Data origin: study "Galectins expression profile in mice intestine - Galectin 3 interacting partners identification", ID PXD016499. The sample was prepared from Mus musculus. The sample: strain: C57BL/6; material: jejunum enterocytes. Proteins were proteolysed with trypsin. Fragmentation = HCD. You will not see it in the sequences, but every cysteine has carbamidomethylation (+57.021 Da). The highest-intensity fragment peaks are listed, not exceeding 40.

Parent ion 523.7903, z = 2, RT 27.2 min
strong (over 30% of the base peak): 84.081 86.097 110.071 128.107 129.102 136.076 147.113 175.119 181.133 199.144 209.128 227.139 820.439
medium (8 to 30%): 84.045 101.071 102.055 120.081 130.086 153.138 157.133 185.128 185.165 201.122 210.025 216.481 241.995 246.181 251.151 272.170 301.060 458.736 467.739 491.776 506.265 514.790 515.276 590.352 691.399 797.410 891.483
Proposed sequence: (ac)-LAETTDKVK
How sure: fairly high
Molecular formula: C45H79N11O17
Monoisotopic mass: 1045.5655 Da
Mass error: +0.5 ppm
Explained intensity: 60%
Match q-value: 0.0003
Protein: Tyrosine-protein phosphatase non-receptor type 11 (Ptpn11, P35235)
Species: Mus musculus
Precursor neutral mass: 1045.566 Da
Order not shown by the fragments: T5-K7
Assigned peaks:
imm E-18 84.045
imm K-17 84.081
imm L/I 86.097
imm E 102.055
a1 128.107
y1-18 129.102
y1-17 130.086
y1 147.113
a2 199.144
b2-18 209.128
b2 227.139
y2 246.181
parent-18^2 514.790
parent-17^2 515.276
y5 590.352
y6 691.399
y7 820.439
y8 891.483